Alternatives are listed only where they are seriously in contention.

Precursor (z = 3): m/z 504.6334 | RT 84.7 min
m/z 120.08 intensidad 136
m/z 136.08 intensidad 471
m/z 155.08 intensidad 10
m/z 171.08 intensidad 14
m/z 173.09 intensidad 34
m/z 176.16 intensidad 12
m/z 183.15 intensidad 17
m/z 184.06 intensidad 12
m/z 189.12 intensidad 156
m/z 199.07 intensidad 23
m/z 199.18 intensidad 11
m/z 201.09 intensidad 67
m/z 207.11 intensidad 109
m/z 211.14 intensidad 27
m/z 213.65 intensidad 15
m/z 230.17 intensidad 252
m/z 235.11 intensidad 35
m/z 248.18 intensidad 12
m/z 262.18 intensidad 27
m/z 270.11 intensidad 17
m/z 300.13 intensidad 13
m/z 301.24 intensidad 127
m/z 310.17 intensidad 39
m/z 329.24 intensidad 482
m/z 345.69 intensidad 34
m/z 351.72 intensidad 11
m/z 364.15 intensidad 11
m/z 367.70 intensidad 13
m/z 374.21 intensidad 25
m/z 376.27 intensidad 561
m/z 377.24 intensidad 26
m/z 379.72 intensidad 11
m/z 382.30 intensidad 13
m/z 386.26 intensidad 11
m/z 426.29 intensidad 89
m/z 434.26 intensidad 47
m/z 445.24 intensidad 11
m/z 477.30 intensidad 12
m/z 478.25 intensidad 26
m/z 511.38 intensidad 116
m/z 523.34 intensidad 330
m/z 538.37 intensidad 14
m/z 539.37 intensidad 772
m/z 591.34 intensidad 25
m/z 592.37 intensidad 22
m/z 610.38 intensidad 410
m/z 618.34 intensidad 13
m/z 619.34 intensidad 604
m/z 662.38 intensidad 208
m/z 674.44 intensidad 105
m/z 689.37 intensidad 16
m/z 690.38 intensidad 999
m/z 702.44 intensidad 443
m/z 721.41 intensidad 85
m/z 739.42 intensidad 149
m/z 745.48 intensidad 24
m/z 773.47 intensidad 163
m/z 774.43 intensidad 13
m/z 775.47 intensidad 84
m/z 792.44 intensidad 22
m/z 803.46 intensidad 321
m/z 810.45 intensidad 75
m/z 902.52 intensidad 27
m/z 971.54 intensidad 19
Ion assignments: [(539.37, "b3"), (376.27, "y1"), (329.24, "b1"), (136.08, "imm(Y)"), (702.44, "b4"), (610.38, "y3"), (523.34, "y2"), (230.17, "intact tag"), (773.47, "b5"), (739.42, "y4"), (120.08, "imm(F)"), (301.24, "a1"), (511.38, "a3"), (207.11, "int YA-CO"), (674.44, "a4"), (426.29, "b2"), (721.41, "y4-H2O"), (810.45, "y5"), (201.09, "int AE"), (235.11, "int YA"), (173.09, "int AE-CO"), (211.14, "int PL"), (902.52, "b6"), (262.18, "y2^2"), (478.25, "y6-H2O^2"), (374.21, "int PLY"), (745.48, "a5"), (592.37, "y3-H2O"), (792.44, "y5-H2O"), (971.54, "b7-H2O"), (183.15, "int PL-CO"), (445.24, "int PLYA"), (364.15, "int YAE")]
Leading candidate: (tmt)-VPLYAESFK(tmt)
Match probability: 99%
Chemical formula: C67[13C]8H116N12[15N]2O18
Theoretical neutral mass: 1510.8801 Da
Precursor error: -1.1 ppm
Share of listed intensity explained: 65%
Cleavages seen: 8 of 8
Source protein: Beta-ureidopropionase (pyd3, Q6NP10)
Position in protein: 385-393
Taxon: Drosophila melanogaster
Precursor neutral mass: 1510.878 Da
Stretches of unproven order: none

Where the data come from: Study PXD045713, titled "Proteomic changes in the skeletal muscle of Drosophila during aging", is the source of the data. Organism of origin: Drosophila melanogaster. Sample details: run type: fraction series; strain: w1118; material: thorax (skeletal muscle), male; mixed conditions: age 1 week and 8 weeks; fraction: 6. The digest was prepared with trypsin. Acquired on Orbitrap Fusion with HCD.